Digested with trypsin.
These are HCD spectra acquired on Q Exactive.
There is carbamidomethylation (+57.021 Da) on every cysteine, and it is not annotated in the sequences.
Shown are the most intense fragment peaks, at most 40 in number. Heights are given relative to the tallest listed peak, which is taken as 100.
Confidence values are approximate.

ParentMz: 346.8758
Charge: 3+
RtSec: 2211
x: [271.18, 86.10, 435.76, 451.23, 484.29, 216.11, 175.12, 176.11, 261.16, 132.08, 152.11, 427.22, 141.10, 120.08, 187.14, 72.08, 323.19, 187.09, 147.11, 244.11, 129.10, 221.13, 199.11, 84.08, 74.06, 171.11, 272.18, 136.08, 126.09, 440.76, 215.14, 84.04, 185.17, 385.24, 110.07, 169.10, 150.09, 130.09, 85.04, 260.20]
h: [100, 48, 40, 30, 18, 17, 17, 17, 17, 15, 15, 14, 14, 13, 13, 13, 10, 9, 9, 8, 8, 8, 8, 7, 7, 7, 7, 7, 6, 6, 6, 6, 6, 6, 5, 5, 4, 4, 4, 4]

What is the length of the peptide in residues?
9 residues in total.

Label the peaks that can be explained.
74.06 immonium T
86.10 immonium L/I
141.10 a2
169.10 b2
171.11 int. PT-28
175.12 y1
187.14 int. TI-28
199.11 int. PT
215.14 int. TI
271.18 y4^2
323.19 y8^3
385.24 y6^2
427.22 int. PTID
435.76 y7^2
484.29 y8^2

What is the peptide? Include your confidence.
APTIDIRPR
Confidence: secure, 99%
Could also be: n/a